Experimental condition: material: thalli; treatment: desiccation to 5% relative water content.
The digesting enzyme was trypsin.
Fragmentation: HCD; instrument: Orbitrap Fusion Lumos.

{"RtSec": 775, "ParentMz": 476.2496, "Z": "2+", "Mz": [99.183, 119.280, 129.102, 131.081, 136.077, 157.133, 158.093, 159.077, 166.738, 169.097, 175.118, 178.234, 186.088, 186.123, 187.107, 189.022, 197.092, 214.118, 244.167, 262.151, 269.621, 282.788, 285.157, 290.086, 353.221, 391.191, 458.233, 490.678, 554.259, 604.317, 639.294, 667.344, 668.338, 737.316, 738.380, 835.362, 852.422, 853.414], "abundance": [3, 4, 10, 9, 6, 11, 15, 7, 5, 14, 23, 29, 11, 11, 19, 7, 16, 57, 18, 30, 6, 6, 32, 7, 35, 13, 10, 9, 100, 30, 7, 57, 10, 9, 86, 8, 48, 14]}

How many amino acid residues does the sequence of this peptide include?
Peptide length = 8 residues.

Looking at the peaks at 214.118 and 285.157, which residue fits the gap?
Gap 71.039: alanine (A), residue mass 71.037.

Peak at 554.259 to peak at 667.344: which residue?
Spacing 113.085 -> leucine or isoleucine (L/I), residue mass 113.084.

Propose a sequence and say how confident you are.
VNAIYESR
Match probability: 99%

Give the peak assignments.
175.118 y1, 262.151 y2, 391.191 y3, 554.259 y4, 667.344 y5, 738.380 y6, 852.422 y7, 214.118 b2, 285.157 b3, 158.093 y1-NH3, 197.092 b2-NH3, 186.123 a2, 186.088 internal-NA, 136.077 imm. Y

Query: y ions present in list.
y1, y2, y3, y4, y5, y6 and y7.

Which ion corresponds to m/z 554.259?
For m/z 554.259, the assignment is y4: the last 4 residues (YESR), charge 1+.

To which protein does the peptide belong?
Uncharacterized protein (I4F81_006401, A0ACC3C211, Pyropia yezoensis), residues 101 to 108 (shared; other genes: 1).